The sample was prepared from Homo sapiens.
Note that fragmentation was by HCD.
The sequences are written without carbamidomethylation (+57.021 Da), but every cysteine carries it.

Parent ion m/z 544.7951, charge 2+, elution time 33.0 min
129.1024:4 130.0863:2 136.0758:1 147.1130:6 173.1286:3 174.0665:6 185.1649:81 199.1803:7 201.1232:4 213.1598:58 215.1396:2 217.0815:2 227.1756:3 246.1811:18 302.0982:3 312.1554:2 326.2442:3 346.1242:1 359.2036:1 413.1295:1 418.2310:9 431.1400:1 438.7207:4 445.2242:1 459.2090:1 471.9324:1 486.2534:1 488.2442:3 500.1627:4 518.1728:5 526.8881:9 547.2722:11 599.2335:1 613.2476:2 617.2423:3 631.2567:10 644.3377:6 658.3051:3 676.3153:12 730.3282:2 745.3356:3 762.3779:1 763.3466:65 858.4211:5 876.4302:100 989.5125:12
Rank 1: VLLSEQ[Deamidated]GDVK, 99%
Mods: deamidation on Q6
Theoretical neutral mass: 1087.5761 Da
Precursor mass error: -0.4 ppm
Backbone bonds with an ion: 8 of 9
Measured neutral mass: 1087.576 Da
Explained peaks: {"876.43": "y8", "185.16": "a2", "763.35": "y7", "213.16": "b2", "246.18": "y2", "676.32": "y6", "989.51": "y9", "547.27": "y5", "418.23": "y4", "199.18": "internal LL-28", "147.11": "y1", "858.42": "y8-18", "129.10": "y1-18", "201.12": "internal LS", "438.72": "y8^2", "326.24": "b3", "173.13": "internal LS-28", "745.34": "y7-18", "227.18": "internal LL", "658.31": "y6-18", "302.10": "internal Q[Deamidated]GD", "130.09": "y1-17", "217.08": "internal SE", "486.25": "y9-18^2", "459.21": "internal LSEQ[Deamidated]", "346.12": "internal SEQ[Deamidated]", "431.14": "internal EQ[Deamidated]GD"}